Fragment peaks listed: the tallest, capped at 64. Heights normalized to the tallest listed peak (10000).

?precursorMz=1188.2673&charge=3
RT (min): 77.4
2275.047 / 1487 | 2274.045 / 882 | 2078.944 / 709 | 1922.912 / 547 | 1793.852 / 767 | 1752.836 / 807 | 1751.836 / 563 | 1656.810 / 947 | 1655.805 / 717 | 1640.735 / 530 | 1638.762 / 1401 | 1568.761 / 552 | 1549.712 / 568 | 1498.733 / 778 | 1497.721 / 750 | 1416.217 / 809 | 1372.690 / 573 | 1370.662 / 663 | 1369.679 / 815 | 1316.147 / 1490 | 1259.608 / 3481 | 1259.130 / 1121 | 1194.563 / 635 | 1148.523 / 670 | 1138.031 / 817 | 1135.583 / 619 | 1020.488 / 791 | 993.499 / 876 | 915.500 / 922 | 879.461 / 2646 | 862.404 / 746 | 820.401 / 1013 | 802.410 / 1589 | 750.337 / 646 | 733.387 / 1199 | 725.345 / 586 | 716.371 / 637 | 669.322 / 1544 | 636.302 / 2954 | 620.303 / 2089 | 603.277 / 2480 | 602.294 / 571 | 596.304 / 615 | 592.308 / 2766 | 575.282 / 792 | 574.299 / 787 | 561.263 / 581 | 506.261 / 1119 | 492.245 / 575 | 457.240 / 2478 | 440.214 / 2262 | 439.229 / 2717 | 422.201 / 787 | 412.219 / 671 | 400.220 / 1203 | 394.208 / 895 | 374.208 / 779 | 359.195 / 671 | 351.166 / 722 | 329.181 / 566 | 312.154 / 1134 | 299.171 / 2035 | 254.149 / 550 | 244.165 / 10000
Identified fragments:
y2: 244.165
PLYFD internal: 636.302
a6: 592.308
b5-H2O: 439.229
y7: 879.461
b5: 457.240
PVDQ internal: 440.214
b6: 620.303
b3: 299.171
b8-H2O: 802.410
y5: 669.322
b4: 400.220
b7: 733.387
PVD internal: 312.154
y4: 506.261
y16 13C: 1656.810
b9-H2O: 915.500
y8: 993.499
y12: 1369.679
PLY internal: 374.208
y16: 1655.805
y3: 359.195
y10: 1135.583
PVDQGV internal: 596.304
b6-H2O: 602.294
y15: 1568.761
Call: (cam)-LAGTGYLSILPVDQGVEHSAGASFAANPLYFDPK
How sure: 70%
Not ruled out: none of these (confidence 30%)

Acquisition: Sample species: Escherichia coli. Digest: trypsin. Instrument: Q Exactive; fragmentation: HCD.